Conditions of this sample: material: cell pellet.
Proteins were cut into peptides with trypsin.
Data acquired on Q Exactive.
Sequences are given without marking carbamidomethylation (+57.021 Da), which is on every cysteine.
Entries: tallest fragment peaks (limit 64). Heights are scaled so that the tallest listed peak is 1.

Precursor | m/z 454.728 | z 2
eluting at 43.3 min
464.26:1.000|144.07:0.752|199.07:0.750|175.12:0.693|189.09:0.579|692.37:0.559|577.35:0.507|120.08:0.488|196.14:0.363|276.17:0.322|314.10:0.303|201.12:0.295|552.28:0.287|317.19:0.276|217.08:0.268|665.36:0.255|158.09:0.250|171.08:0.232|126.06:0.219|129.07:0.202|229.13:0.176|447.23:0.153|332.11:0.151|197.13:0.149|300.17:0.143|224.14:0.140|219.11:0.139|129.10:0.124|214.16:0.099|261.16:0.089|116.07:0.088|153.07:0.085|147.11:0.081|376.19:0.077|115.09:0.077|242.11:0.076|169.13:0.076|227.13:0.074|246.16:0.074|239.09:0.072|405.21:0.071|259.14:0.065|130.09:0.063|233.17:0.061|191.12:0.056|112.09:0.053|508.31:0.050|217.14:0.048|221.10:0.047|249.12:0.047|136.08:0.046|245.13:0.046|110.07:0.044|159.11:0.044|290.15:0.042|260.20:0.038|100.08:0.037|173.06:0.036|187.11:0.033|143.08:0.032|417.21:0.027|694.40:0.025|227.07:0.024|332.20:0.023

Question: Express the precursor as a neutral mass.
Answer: Mass (neutral) 907.441 Da, computed as (m/z − 1.00728) × 2.

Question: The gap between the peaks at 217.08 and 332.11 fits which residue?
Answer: The difference is 115.03, which corresponds to aspartate (D), residue mass 115.03.

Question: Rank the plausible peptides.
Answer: DTDIFAAR 99%

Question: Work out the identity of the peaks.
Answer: 464.26 [y4], 199.07 [b2-H2O], 175.12 [y1], 189.09 [a2], 692.37 [y6], 577.35 [y5], 120.08 [imm. F], 314.10 [b3-H2O], 317.19 [y3], 217.08 [b2], 158.09 [y1-NH3], 229.13 [y2-NH3], 447.23 [y4-NH3], 332.11 [b3], 300.17 [y3-NH3], 219.11 [int(FA)], 261.16 [int(IF)], 376.19 [int(DIF)], 115.09 [int(AA-CO)], 246.16 [y2], 233.17 [int(IF-CO)], 191.12 [int(FA-CO)], 112.09 [imm. R-NH3], 290.15 [int(FAA)], 143.08 [int(AA)], 332.20 [int(IFA)]

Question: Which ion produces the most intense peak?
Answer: The peak at m/z 464.26 is the ion y4, which here means the last 4 residues (FAAR), charge 1+.

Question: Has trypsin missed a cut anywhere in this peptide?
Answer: It has none.

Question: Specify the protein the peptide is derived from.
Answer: Electron transport complex, RnfABCDGE type, G subunit (rnfG, A0A0B7GRV7, Treponema phagedenis), residues 290 to 297.

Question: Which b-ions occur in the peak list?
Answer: b2 and b3.